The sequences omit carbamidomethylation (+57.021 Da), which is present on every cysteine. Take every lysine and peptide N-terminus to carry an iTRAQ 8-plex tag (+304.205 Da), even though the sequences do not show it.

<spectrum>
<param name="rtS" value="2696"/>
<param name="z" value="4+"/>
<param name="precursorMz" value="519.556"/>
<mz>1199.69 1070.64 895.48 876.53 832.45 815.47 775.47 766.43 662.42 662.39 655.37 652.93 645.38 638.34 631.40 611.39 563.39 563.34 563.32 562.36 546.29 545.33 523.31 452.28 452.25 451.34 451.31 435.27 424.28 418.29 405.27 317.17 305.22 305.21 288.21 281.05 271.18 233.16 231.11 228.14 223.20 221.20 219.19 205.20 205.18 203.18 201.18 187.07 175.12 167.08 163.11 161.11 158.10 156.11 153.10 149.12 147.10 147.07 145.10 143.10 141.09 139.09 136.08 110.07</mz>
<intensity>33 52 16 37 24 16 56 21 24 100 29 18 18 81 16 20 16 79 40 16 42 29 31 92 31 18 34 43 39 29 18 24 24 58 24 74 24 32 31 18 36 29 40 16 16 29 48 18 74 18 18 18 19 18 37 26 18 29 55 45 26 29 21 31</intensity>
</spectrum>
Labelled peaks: y1 175.12; y2-NH3 271.18; y2 288.21; y3 435.27; b1 452.28; b2 523.31; y4-NH3 546.29; y4 563.34; b3 638.34; y5-NH3 645.38; y5 662.39; y6 775.47; y7 876.53; b4 1070.64; b5 1199.69
Suggested sequence: FADKETLVQFLR (99%)
Modified residues: only the fixed ones; Molecular formula: C82[13C]14H155N23[15N]2O25; Bonds covered: 11 of 11; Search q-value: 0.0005

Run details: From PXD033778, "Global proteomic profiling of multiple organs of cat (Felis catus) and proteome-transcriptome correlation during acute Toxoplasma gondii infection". Taxon: Felis catus. The sample: time: 7 days post-infection. Digestion was done with trypsin. Data were collected on TripleTOF 5600.